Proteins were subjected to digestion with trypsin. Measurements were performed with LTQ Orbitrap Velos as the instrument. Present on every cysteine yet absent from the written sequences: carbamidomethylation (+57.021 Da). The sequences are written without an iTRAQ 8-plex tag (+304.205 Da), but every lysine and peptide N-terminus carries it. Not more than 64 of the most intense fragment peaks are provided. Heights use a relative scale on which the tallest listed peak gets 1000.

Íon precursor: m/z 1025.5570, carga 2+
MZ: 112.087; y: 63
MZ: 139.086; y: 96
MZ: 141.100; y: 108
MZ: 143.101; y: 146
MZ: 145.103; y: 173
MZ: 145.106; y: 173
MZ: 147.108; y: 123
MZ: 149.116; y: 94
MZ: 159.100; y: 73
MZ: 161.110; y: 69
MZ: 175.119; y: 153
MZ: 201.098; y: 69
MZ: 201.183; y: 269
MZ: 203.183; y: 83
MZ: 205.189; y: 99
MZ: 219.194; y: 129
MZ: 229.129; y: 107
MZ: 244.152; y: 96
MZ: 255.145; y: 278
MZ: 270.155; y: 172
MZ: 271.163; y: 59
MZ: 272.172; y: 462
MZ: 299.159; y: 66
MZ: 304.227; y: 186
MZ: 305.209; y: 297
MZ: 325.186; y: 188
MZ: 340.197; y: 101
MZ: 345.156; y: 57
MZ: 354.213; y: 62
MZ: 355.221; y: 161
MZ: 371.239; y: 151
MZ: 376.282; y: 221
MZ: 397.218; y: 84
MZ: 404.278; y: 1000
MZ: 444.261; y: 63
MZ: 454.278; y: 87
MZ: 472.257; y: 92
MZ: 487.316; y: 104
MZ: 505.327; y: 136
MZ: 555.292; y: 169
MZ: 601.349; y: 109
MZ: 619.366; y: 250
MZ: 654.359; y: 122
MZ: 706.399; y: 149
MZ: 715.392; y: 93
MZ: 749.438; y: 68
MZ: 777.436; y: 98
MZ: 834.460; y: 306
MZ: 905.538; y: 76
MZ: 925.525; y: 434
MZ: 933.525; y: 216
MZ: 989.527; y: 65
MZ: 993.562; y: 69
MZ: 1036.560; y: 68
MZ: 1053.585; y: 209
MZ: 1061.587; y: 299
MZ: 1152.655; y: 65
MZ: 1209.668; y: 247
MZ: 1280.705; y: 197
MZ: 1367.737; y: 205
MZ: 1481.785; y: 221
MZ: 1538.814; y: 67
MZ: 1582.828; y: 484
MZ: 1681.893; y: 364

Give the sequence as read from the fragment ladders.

The neutral mass calculated from the precursor m/z 1025.5570 and charge 2+ is 2049.099 Da.

y ions read from the C-terminal end; the starting point is water plus a proton (19.018):
y1 175.119: +156.101 = R
y2 272.172: +97.053 = P
y3 371.239: +99.067 = V
y(n) 989.527: +618.288 = an open gap
MH+ - last y ion: 1060.58 = an open gap

b ladder, read from the N-terminal end, beginning with a proton (1.007):
b1 404.278: +403.271 = V with the terminal +304.21
b2 505.327: +101.049 = T
b3 619.366: +114.039 = N
b4 706.399: +87.033 = S
b5 777.436: +71.037 = A
b6 834.460: +57.024 = G
b7 933.525: +99.065 = V
b8 1061.587: +128.062 = Q

These steps get as far as VTNSAGVQ<618.288>VPR, leaving the gaps open.

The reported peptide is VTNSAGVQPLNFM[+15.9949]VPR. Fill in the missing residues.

PLNFM[+15.9949] accounts for the 618.288 gap (calc. 618.284).
Peptide mass: 2049.098 Da (calculated).

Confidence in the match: 99%
Fragment ions: {"112.09": "R-NH3 immonium", "175.12": "y1", "255.15": "y2-NH3", "272.17": "y2", "305.21": "cleaved tag", "325.19": "int VQP", "354.21": "y3-NH3", "371.24": "y3", "376.28": "a1", "404.28": "b1", "454.28": "y4-CH4SO", "472.26": "int PLNF", "487.32": "b2-H2O", "505.33": "b2", "619.37": "b3", "706.40": "b4", "749.44": "a5", "777.44": "b5", "834.46": "b6", "905.54": "a7", "925.53": "y8-CH4SO", "933.53": "b7", "989.53": "y8", "1053.59": "y9-CH4SO", "1061.59": "b8", "1152.66": "y10-CH4SO", "1209.67": "y11-CH4SO", "1280.71": "y12-CH4SO", "1367.74": "b11-H2O", "1481.79": "y14-CH4SO", "1582.83": "y15-CH4SO"}